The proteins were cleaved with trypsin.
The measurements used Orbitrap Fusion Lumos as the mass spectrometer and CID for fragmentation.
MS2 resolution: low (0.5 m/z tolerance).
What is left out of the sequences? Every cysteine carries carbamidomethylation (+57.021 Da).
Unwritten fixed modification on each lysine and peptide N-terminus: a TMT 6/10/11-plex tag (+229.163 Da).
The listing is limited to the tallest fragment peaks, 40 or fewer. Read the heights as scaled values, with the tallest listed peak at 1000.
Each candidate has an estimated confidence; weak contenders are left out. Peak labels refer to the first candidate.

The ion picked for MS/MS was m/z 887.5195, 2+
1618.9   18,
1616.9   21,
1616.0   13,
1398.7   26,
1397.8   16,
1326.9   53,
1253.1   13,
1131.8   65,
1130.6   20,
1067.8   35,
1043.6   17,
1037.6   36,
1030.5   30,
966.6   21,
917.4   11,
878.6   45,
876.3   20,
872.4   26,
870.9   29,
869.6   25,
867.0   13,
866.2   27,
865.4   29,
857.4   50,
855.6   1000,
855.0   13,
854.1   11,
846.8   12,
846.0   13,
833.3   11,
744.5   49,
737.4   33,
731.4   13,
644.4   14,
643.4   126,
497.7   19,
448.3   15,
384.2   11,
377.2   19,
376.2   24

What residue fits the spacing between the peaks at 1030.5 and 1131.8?
The match is threonine (T): gap 101.3, residue mass 101.0.

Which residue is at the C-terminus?
K, that is, lysine.

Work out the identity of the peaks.
* 643.4 = y4
* 1131.8 = b8
* 1326.9 = y10
* 744.5 = y5
* 878.6 = precursor-18^2+
* 1030.5 = b7
* 1398.7 = b11
* 376.2 = y1
* 1130.6 = y8
* 731.4 = b5

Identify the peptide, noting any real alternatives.
M[Oxidation]APVSWITPGLK (confident)

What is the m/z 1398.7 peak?
The peak at m/z 1398.7 belongs to b11, i.e. the first 11 residues (MAPVSWITPGL), charge 1+.